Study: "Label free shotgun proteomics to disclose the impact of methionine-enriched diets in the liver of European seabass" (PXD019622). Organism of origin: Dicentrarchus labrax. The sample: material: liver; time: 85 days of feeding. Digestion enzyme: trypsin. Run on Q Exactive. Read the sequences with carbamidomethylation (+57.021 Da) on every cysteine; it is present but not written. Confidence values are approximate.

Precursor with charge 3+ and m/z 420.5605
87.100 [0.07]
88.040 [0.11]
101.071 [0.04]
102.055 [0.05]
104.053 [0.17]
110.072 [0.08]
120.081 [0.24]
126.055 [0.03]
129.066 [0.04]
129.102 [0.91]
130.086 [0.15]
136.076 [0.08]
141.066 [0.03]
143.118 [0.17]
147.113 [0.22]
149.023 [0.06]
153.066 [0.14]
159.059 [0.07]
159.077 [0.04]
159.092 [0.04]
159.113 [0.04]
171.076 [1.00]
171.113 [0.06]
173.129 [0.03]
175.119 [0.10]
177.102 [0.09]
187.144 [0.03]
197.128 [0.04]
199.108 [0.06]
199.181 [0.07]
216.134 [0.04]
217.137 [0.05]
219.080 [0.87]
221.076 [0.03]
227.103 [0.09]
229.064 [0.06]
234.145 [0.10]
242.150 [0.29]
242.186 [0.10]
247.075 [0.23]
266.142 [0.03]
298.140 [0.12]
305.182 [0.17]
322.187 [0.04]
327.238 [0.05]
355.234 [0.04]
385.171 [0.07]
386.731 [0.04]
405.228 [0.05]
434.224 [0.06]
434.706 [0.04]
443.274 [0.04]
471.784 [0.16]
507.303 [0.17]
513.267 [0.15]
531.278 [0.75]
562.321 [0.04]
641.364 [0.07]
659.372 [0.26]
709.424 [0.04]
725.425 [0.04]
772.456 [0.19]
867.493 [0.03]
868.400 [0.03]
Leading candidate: DMAGLLKPEASK 0.99
Mods: none; Elemental formula: C54H94N14O18S; Precursor mass error: +0.4 ppm; Matched intensity: 70%; Backbone bonds with an ion: 10 of 11; Protein match: Pyruvate carboxylase (LOC127379184, A0A8C4HME9); Taxon: Dicentrarchus labrax; Order not shown by the fragments: D1-M2
Peak labels:
y1 +K: 147.113
y2 +S: 234.145
y3 +A: 305.182
y4 +E: 434.224
y5 +P: 531.278
y5²⁺: 266.142
y6 +K: 659.372
y7 +L: 772.456
y7²⁺: 386.731
y8²⁺ +L: 443.274
y9²⁺ +G: 471.784
y10²⁺ +A: 507.303
b2 +DM: 247.075
y1-H2O: 129.102
y1-NH3: 130.086
y2-H2O: 216.134
y5-H2O: 513.267
y6-H2O: 641.364
b2-H2O: 229.064
a1: 88.040
a2: 219.080
int. AG-CO: 101.071
int. AG: 129.066
int. AS-H2O: 141.066
int. GL-CO: 143.118
int. AS: 159.077
int. GL: 171.113
int. PE-CO: 199.108
int. PE: 227.103
int. AGL: 242.150
int. LK: 242.186
int. PEA: 298.140
int. AGLL: 355.234
int. PEAS: 385.171
Imm-E: 102.055
Imm-M: 104.053